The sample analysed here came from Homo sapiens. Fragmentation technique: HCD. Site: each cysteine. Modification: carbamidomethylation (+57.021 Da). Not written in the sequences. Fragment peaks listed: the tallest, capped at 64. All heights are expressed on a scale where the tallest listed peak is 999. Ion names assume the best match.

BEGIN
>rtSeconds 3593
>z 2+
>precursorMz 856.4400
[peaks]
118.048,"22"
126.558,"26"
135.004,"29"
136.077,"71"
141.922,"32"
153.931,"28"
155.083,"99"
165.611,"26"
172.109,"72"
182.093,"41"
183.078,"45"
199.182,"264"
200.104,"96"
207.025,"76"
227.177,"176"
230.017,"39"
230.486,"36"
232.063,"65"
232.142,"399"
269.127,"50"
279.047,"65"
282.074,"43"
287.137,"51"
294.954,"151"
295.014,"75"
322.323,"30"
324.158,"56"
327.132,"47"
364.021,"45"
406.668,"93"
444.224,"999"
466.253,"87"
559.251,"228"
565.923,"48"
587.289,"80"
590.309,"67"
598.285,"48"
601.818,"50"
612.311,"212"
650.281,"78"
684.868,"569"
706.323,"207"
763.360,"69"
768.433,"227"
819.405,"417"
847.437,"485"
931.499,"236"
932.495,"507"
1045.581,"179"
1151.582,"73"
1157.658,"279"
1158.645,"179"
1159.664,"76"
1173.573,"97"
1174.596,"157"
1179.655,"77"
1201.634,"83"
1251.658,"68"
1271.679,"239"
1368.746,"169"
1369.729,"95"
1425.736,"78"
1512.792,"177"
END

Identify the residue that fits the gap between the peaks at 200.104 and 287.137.
The spacing of 87.033 matches serine (S), whose residue mass is 87.032.

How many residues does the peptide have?
16 residues long.

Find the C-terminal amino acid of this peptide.
Arginine, R.

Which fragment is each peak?
232.142	y2
444.224	y4
559.251	y5
706.323	y6
819.405	y7
932.495	y8
1045.581	y9
1271.679	y11
1368.746	y12
684.868	y12++
1425.736	y13
1512.792	y14
200.104	b2
287.137	b3
182.093	b2-H2O
183.078	b2-NH3
269.127	b3-H2O
327.132	b4-NH3
650.281	b7-NH3
763.360	b8-NH3
1251.658	b12-NH3
172.109	a2
847.437	precursor-H2O++
155.083	int(GP)
199.182	int(II-CO)
227.177	int(II)
324.158	int(PPE)

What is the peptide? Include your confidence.
1. QASGPPEIILFDPDGR | 0.99

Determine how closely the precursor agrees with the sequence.
The error is +4.5 ppm relative to the theoretical m/z of 856.4361.

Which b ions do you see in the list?
b2 and b3.

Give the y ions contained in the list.
y2, y4, y5, y6, y7, y8, y9, y11, y12, y13 and y14.

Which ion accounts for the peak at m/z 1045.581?
m/z 1045.581, ion y9, the last 9 residues (IILFDPDGR), charge 1+.